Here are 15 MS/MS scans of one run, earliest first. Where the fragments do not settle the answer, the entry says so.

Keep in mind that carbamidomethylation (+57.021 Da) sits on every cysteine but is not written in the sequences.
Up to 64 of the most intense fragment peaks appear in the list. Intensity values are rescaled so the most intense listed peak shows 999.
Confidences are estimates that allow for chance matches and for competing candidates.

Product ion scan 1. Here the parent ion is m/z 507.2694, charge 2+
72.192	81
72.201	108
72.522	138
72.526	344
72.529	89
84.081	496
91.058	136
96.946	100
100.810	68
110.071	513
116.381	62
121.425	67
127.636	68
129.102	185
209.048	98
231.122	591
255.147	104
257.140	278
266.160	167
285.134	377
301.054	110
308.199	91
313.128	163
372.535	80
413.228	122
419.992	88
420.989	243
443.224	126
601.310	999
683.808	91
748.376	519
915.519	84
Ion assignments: 601.310 y5, 748.376 y6, 443.224 y7^2, 266.160 b2, 413.228 b3, 255.147 y2-17, 84.081 imm K-17, 110.071 imm H
Peptide call: KHFPMTPR
How sure: 90%
Competing matches: n/a

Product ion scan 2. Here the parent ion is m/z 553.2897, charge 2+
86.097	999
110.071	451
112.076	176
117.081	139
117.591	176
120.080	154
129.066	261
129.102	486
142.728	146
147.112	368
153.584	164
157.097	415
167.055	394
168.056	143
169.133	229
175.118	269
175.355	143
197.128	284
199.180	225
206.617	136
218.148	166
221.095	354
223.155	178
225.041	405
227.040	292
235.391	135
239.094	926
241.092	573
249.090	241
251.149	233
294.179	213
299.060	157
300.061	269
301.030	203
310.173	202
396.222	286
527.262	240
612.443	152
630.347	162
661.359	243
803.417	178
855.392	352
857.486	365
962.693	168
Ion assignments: 147.112 y1, 218.148 y2, 661.359 y6, 857.486 y8, 249.090 b2, 129.102 y1-18, 221.095 a2, 396.222 int. PVQA, 527.262 int. PVQAM, 86.097 imm L/I
Peptide call: M(ox)TPVQAMIAK
How sure: 90%
Competing matches: n/a

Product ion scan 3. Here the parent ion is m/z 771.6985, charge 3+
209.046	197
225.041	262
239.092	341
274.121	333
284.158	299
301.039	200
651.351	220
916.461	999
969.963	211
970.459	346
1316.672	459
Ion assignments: 916.461 y9, 1316.672 y13, 969.963 y18^2, 274.121 b2, 970.459 y18^2 13C
Peptide call: LCTPCDHIGSQKPGSAMQVAR
How sure: 60%
Competing matches: something else, 40%

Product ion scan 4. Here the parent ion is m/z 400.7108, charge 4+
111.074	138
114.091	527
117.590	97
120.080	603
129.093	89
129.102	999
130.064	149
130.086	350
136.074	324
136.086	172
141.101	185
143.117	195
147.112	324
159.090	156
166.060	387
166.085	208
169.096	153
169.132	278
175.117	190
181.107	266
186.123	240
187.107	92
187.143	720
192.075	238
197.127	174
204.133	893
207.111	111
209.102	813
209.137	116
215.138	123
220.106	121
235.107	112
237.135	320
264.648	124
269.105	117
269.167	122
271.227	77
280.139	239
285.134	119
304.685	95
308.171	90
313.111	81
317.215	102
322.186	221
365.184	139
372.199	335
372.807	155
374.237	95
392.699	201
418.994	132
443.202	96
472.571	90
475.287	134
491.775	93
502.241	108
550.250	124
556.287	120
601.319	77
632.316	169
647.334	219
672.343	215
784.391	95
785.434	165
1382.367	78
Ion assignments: 147.112 y1, 204.133 y2, 317.215 y3, 374.237 y4, 475.287 y5, 647.334 y7, 784.391 y8, 392.699 y8^2, 472.571 y13^3, 322.186 b3, 556.287 b5, 129.102 y1-18, 130.086 y1-17, 186.123 y2-18, 187.107 y2-17, 280.139 int. AHA, 443.202 int. AHAY, 120.080 imm F, 136.074 imm Y
Peptide call: LAHAYLFHGDTGIGK
How sure: 99%
Competing matches: n/a
Likely also present: TLVHPAPVIAVHMSK (4+), giving 215.138 b2, 365.184 y3, 502.241 y4, 672.343 y6, 785.434 y7

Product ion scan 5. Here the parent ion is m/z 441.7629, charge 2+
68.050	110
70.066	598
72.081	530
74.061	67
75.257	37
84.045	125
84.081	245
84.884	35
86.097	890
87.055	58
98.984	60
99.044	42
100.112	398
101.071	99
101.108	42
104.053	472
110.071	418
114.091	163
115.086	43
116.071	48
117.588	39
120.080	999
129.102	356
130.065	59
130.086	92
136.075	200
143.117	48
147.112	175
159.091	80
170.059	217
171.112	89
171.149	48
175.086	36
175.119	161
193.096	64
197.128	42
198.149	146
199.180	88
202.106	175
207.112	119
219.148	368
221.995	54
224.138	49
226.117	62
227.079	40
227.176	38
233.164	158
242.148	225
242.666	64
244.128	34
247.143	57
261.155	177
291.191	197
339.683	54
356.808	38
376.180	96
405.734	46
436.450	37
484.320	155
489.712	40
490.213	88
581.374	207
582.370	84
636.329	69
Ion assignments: 175.119 y1, 484.320 y4, 242.666 y4^2, 581.374 y5, 291.191 y5^2, 171.112 b2, 143.117 a2, 70.066 imm P, 72.081 imm V, 86.097 imm L/I, 104.053 imm M
Peptide call: LGMPPVIR
How sure: 90%
Competing matches: n/a

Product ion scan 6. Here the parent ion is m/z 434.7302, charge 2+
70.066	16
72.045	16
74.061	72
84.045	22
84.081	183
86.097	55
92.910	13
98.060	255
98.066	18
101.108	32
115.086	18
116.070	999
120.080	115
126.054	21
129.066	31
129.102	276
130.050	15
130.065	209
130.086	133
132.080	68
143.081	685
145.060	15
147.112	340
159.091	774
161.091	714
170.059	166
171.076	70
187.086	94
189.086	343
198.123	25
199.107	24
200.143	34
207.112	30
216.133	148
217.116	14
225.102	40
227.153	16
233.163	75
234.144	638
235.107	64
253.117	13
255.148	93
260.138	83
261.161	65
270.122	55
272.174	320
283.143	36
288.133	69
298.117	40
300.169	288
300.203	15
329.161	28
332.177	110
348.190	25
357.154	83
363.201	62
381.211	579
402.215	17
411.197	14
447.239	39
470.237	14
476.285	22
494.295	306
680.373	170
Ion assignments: 147.112 y1, 234.144 y2, 381.211 y3, 494.295 y4, 680.373 y5, 189.086 b2, 129.102 y1-18, 130.086 y1-17, 216.133 y2-18, 217.116 y2-17, 363.201 y3-18, 476.285 y4-18, 332.177 y5-17^2, 171.076 b2-18, 357.154 b3-18, 470.237 b4-18, 161.091 a2, 207.112 int. FS-28, 233.163 int. LF-28, 235.107 int. FS, 260.138 int. TW-28, 261.161 int. LF, 270.122 int. TW-18, 272.174 int. WL-28, 288.133 int. TW, 300.169 int. WL, 348.190 int. LFS, 447.239 int. WLF, 74.061 imm T, 84.081 imm K-17, 86.097 imm L/I, 101.108 imm K, 120.080 imm F, 159.091 imm W
Peptide call: STWLFSK
How sure: 99%
Competing matches: n/a

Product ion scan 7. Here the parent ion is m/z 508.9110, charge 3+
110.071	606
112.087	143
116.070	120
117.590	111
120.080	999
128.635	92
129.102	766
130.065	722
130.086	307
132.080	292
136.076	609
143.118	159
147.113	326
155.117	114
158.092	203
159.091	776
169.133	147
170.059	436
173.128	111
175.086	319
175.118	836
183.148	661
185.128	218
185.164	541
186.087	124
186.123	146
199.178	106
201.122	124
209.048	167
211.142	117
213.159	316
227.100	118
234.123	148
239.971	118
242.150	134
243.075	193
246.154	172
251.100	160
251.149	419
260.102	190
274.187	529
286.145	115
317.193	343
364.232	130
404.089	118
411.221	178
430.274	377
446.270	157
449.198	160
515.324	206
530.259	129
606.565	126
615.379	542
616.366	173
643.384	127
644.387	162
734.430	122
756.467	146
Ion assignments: 175.118 y1, 246.154 y2, 317.193 y3, 430.274 y4, 616.366 y5, 158.092 y1-17, 251.100 a2, 112.087 imm R-17, 136.076 imm Y, 159.091 imm W
Peptide call: DYRPEM(ox)TWLAAR
How sure: 90%
Competing matches: n/a

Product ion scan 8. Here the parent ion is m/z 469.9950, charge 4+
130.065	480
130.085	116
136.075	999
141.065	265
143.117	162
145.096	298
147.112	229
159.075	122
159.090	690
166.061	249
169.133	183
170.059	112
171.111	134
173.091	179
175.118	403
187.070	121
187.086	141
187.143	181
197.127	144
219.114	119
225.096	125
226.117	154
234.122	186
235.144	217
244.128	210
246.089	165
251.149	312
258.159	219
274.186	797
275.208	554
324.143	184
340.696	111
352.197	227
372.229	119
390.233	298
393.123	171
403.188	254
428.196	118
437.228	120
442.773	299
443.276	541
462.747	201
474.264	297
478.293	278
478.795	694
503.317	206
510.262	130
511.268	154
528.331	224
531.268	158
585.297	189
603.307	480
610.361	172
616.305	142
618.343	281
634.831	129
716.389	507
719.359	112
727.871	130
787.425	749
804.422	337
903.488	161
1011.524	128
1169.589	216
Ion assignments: 175.118 y1, 274.186 y2, 474.264 y4, 603.307 y5, 716.389 y6, 787.425 y7, 462.747 y8^2, 1011.524 y9, 1169.589 y11, 585.297 y11^2, 634.831 y12^2, 727.871 y13^2, 531.268 y14^3, 173.091 b2, 719.359 y13-17^2, 145.096 a2, 352.197 int. TIH, 437.228 int. IHW, 159.090 imm W
Peptide call: ATIHWVSASHAIEAEVR
How sure: 99%
Competing matches: n/a

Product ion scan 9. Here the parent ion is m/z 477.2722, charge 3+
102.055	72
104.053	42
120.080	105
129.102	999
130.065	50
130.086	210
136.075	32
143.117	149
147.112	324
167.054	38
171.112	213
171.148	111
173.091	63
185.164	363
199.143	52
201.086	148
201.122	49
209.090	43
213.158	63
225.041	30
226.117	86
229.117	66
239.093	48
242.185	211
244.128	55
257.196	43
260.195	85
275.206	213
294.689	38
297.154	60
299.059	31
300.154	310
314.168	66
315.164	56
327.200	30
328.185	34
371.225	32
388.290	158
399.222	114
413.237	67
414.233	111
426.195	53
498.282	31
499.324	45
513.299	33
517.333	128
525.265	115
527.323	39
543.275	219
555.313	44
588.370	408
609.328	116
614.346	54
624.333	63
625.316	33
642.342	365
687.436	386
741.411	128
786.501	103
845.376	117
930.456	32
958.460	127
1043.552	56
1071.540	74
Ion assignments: 147.112 y1, 260.195 y2, 609.328 y10^2, 213.158 b2, 413.237 b4, 129.102 y1-18, 130.086 y1-17, 242.185 y2-18, 185.164 a2, 102.055 imm E, 104.053 imm M
Peptide call: VIAEMIRDELLK
How sure: 90%
Competing matches: n/a

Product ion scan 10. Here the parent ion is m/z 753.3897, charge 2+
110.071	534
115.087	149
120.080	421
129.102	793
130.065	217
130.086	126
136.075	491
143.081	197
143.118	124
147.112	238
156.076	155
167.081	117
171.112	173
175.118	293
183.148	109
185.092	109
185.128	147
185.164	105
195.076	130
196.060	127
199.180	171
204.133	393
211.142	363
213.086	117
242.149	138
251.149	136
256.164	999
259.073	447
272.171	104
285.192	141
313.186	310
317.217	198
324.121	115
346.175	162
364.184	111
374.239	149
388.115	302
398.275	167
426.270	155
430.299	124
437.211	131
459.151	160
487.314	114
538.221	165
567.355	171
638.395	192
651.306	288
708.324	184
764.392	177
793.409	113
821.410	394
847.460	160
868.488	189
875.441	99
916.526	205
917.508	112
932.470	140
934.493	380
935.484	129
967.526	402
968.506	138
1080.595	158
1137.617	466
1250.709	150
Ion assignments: 147.112 y1, 317.217 y3, 374.239 y4, 916.526 y10, 129.102 y1-18, 130.086 y1-17, 213.086 b2-64, 259.073 b2-18, 388.115 b3-18, 459.151 b4-18
Peptide call: EM(ox)EALGMGALLGVAK
How sure: 90%
Competing matches: n/a

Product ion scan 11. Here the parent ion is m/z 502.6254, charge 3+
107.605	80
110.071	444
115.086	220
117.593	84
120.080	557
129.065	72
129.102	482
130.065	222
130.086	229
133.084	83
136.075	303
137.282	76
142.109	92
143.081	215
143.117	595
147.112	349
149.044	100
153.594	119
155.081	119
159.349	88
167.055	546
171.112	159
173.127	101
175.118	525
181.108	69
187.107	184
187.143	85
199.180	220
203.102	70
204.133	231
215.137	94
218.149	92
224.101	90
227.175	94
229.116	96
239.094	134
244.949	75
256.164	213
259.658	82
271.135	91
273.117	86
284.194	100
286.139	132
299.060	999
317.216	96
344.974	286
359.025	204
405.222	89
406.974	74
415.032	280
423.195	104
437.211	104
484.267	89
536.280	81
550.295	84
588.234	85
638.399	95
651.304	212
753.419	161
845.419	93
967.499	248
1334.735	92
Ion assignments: 147.112 y1, 204.133 y2, 317.216 y3, 638.399 y6, 753.419 y7, 143.081 b2, 256.164 b3, 129.102 y1-18, 130.086 y1-17, 187.107 y2-17, 115.086 a2, 284.194 int. ILG, 286.139 int. GID, 423.195 int. VDAH, 437.211 int. DAHL, 110.071 imm H
Peptide call: AAILGIDVDAHLIGK
How sure: 99%
Competing matches: n/a

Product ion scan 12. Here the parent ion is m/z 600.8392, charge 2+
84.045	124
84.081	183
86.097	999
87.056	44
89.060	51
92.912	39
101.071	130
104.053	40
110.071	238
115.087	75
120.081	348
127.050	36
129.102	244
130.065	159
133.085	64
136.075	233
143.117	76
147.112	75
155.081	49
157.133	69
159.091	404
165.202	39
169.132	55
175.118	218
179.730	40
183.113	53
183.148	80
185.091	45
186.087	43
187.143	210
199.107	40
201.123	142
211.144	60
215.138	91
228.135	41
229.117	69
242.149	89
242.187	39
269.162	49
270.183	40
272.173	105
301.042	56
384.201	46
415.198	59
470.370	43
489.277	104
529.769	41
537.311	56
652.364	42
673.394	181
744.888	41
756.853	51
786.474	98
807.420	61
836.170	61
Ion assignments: 175.118 y1, 489.277 y5, 673.394 y7, 786.474 y8, 229.117 b2, 415.198 b3, 201.123 a2, 242.149 int. ALG, 86.097 imm L/I, 159.091 imm W
Peptide call: DLWIALGSVAR
How sure: 98%
Competing matches: n/a

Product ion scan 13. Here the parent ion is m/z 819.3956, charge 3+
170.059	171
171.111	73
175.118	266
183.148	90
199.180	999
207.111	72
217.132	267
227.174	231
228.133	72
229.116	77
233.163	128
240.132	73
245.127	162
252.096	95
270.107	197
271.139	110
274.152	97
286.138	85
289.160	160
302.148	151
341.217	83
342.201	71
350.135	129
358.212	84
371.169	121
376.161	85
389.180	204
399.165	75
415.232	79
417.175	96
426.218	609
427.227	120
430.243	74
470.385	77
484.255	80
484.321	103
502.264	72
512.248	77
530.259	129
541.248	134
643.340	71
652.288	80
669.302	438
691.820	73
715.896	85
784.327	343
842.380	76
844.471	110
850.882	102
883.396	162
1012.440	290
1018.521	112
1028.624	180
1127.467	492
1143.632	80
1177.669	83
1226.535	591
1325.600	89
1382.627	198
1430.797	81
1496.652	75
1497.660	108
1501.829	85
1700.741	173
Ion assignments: 175.118 y1, 289.160 y2, 426.218 y3, 541.248 y4, 669.302 y5, 784.327 y6, 883.396 y7, 1012.440 y8, 1127.467 y9, 1226.535 y10, 1325.600 y11, 1382.627 y12, 691.820 y12^2, 1496.652 y13, 1700.741 y15, 850.882 y15^2, 227.174 b2, 342.201 b3, 643.340 b6, 199.180 a2, 171.111 int. LG, 217.132 int. PF-28, 229.116 int. ID, 245.127 int. PF, 270.107 int. DGP, 271.139 int. NGV, 286.138 int. IDG, 302.148 int. GPF, 358.212 int. PFL, 376.161 int. GFNG, 415.232 int. GPFL, 417.175 int. DGPF, 1497.660 y13 13C
Peptide call: IIDGPFLGFNGVVDEVDQDHNR
How sure: 99%
Competing matches: n/a

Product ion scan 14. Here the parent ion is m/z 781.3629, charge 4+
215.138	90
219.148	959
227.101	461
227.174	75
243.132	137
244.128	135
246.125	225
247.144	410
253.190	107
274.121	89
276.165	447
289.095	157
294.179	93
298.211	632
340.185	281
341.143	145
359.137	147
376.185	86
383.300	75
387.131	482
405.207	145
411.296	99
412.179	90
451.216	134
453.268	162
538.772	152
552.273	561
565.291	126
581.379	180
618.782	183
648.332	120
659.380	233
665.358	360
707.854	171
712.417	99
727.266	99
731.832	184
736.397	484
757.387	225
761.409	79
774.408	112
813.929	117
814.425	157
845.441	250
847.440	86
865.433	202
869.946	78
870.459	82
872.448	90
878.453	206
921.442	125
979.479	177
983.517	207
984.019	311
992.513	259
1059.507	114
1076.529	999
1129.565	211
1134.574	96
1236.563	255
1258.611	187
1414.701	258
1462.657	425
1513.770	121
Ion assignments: 276.165 y2, 405.207 y3, 552.273 y4, 665.358 y5, 736.397 y6, 865.433 y7, 979.479 y8, 1076.529 y9, 538.772 y9^2, 1236.563 y10, 618.782 y10^2, 1462.657 y12, 731.832 y12^2, 298.211 b3, 411.296 b4, 712.417 b7, 872.448 b8, 648.332 y5-17, 1059.507 y9-17, 383.300 a4, 215.138 int. IT, 227.101 int. PE, 227.174 int. LL, 246.125 int. CI-28, 274.121 int. CI, 289.095 int. CGA, 340.185 int. LPE, 341.143 int. PNE, 387.131 int. PEC, 412.179 int. PNEA, 727.266 int. PECPNE
Peptide call: ALLITAECINCGACLPECPNEAIFETR
How sure: 99%
Competing matches: n/a

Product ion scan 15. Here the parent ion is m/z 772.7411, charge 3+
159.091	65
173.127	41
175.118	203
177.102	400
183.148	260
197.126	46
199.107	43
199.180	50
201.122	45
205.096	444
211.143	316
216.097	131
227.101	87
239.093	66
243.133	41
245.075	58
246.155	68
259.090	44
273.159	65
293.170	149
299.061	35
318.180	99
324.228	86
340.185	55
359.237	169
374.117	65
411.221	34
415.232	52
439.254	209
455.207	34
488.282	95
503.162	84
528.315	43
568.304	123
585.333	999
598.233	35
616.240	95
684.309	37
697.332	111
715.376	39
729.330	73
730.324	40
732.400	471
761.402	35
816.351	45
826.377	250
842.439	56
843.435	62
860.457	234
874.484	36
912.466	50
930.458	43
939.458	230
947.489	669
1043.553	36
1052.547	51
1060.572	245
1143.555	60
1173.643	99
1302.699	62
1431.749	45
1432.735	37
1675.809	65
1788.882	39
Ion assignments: 175.118 y1, 246.155 y2, 359.237 y3, 488.282 y4, 585.333 y5, 293.170 y5^2, 732.400 y6, 860.457 y7, 947.489 y8, 1060.572 y9, 1302.699 y11, 1431.749 y12, 1675.809 y14, 1788.882 y15, 205.096 b2, 318.180 b3, 415.232 b4, 528.315 b5, 1143.555 b10, 568.304 y5-17, 715.376 y6-17, 843.435 y7-17, 930.458 y8-17, 1043.553 y9-17, 177.102 a2, 173.127 int. LS-28, 183.148 int. LP-28, 199.107 int. PE-28, 201.122 int. LS, 211.143 int. LP, 216.097 int. SQ, 227.101 int. PE, 243.133 int. EL, 245.075 int. DE, 259.090 int. EE, 324.228 int. LPL, 340.185 int. PEL, 374.117 int. DEE, 411.221 int. PELA, 439.254 int. PLID, 503.162 int. DEEE, 697.332 int. PLIDEE
Peptide call: GFLPLIDEEELLSQFPELAR
How sure: 99%
Competing matches: n/a

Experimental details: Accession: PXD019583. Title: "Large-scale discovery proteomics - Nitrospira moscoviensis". Sample species: Nitrospira moscoviensis. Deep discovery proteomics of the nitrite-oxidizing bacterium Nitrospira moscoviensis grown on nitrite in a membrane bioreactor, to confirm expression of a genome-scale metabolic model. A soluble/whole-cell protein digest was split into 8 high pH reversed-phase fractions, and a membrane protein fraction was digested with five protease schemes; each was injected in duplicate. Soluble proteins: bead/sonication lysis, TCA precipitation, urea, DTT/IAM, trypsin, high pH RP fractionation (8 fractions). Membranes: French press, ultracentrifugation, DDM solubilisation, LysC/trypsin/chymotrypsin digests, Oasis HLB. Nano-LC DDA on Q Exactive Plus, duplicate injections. Sample conditions: run type: fraction series; strain: M-1; genome: NZ_CP011801.1; material: cells; medium: NOB mineral salts medium with nitrite; setting: membrane bioreactor, steady state; extract: soluble protein fraction, high pH reversed-phase fractionated; fraction: high pH fraction 6. Proteolytic enzyme: trypsin.